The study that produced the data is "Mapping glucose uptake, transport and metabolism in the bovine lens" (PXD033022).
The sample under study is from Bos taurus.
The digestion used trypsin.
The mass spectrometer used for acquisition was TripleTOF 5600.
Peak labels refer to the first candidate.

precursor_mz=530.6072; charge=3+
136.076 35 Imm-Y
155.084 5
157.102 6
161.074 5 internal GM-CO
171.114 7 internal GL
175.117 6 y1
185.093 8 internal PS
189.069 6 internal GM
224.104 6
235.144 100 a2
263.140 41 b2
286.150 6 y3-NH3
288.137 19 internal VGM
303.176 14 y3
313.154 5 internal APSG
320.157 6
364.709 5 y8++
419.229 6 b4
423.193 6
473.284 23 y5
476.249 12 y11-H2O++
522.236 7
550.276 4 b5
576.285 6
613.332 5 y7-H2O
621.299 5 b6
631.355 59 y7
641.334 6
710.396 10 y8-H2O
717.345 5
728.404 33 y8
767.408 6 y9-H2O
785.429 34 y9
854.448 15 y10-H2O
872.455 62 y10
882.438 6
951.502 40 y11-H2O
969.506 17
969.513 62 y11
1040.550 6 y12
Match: VYVGMAPSGPTGGLGAR
Confidence: confident
Other candidates: none close
Chemical formula: C69H112N20O21S; Calculated monoisotopic mass: 1588.8032 Da; Explained intensity: 90%; Cleavages seen: 11 of 16; Neutral mass: 1588.800 Da